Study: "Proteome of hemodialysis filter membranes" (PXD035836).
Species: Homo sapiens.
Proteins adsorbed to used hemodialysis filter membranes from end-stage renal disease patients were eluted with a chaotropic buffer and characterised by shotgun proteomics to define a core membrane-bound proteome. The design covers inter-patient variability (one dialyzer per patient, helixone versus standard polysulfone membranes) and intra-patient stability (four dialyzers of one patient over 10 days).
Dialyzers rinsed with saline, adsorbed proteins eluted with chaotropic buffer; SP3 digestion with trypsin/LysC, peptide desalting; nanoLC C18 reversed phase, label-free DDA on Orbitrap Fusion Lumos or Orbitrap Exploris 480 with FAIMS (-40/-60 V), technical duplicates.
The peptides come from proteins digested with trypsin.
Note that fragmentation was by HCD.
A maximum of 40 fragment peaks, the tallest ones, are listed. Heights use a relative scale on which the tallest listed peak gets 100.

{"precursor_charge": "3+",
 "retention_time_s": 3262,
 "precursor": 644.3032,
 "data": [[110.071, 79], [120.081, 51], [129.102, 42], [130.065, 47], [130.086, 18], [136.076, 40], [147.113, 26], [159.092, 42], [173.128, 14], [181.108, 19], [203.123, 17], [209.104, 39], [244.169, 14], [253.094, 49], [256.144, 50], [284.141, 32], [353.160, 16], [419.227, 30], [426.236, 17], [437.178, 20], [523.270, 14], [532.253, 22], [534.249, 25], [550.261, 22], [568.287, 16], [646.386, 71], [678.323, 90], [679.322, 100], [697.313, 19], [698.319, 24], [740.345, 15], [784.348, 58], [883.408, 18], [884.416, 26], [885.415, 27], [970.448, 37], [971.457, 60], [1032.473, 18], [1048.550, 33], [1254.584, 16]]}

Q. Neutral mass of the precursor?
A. (m/z − 1.00728) × 3 = 1929.888 Da.

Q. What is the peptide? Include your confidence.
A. HDPSLQPWSVSYDGGSAK (0.99)

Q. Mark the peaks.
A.
110.071 → imm H
129.102 → y(1)-H2O
130.086 → y(1)-NH3
136.076 → imm Y
147.113 → y(1)
159.092 → imm W
253.094 → b(2)
256.144 → int PW-CO
284.141 → int PW
419.227 → y(5)
426.236 → int PSLQ
437.178 → b(4)
532.253 → b(5)-H2O
534.249 → y(6)
550.261 → b(5)
678.323 → b(6)
697.313 → y(7)
784.348 → y(8)
883.408 → y(9)
970.448 → y(10)

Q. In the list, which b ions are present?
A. b2, b4, b5 and b6.